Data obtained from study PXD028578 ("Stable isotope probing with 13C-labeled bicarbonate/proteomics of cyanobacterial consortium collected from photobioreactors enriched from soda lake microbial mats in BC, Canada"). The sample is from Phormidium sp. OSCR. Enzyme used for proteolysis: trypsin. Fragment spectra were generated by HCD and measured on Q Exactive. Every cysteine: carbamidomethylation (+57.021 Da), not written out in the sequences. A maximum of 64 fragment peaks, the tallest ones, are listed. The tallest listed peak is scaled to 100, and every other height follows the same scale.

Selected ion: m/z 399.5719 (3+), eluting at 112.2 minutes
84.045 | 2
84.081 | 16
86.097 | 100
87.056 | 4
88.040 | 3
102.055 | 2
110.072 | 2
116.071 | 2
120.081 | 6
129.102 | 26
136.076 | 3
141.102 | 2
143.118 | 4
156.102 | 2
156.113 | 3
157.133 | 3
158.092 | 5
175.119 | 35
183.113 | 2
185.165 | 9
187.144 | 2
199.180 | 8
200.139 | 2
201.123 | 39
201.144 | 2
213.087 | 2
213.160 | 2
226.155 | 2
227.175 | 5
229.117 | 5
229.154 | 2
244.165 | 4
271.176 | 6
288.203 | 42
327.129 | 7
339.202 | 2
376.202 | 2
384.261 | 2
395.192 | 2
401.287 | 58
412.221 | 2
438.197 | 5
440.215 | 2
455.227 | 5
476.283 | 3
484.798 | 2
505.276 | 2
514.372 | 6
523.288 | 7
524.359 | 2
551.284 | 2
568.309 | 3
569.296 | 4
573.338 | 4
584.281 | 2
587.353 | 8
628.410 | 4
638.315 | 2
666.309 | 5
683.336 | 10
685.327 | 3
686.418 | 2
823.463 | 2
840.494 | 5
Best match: DIKPDNIIIR (confidence 50%); or DIKPDNIILR (confidence 50%)
Interpreted peaks (top candidate):
K-NH3 immonium 84.081
L/I immonium 86.097
N immonium 87.056
a1+ 88.040
y1-NH3+ 158.092
y1+ 175.119
int(II-CO) 199.180
a2+ 201.123
y3++ 201.144
int(PD) 213.087
int(KP) 226.155
int(II) 227.175
b2+ 229.117
y2-NH3+ 271.176
y2+ 288.203
int(PDN) 327.129
b3-H2O+ 339.202
y3-NH3+ 384.261
y3+ 401.287
int(PDNI) 440.215
int(KPDN) 455.227
y8-NH3++ 476.283
y8++ 484.798
y4+ 514.372
b5-H2O+ 551.284
b5+ 569.296
y5+ 628.410
b6-NH3+ 666.309
b6+ 683.336
y7-NH3+ 823.463
y7+ 840.494